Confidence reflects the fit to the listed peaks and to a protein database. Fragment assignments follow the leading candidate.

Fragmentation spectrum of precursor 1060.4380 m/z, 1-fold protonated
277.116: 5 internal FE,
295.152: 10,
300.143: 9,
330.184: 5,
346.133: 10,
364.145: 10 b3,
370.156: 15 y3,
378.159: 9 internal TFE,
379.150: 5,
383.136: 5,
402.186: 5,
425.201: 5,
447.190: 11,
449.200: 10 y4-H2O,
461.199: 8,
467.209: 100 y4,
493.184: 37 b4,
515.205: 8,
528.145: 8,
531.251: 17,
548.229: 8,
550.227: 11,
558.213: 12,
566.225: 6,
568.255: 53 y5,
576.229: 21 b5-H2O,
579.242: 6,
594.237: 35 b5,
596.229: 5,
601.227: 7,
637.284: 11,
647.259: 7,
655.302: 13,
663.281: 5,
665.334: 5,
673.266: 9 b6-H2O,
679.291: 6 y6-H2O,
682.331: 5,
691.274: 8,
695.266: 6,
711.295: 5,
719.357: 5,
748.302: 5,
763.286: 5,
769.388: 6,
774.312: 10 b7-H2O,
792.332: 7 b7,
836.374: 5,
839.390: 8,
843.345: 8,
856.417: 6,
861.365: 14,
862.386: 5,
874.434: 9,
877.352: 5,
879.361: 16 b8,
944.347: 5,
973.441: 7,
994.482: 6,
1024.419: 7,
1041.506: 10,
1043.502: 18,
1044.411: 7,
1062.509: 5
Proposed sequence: DTFETPTSY
Estimated confidence: almost certain
Lower-ranked matches: none found
PTMs: none
Calculated monoisotopic mass: 1059.4397 Da
Mass error: -8.4 ppm
Backbone bonds with an ion: 6 of 8
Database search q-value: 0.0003
Protein match: Triple functional domain protein (TRIO, O75962)
Position in protein: 2857-2865
Order taken from the database: D1-F3

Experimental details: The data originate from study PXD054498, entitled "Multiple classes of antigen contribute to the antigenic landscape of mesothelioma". Sample origin: Homo sapiens. The study maps the HLA class I immunopeptidome of mesothelioma to find candidate vaccine antigens such as cancer-testis antigens, endogenous retrovirus peptides and modified peptides. This deposit holds four pleural effusion cell samples, one per patient with epithelioid mesothelioma, each analysed once; there is no control group. Conditions of this sample: material: pleural effusion cells; clinical group: epithelioid malignant pleural mesothelioma; extract: HLA class I peptides (W6/32 immunoprecipitation). No digest: the peptides were measured without adding a protease. The instrument used was Bruker Daltonics timsTOF series.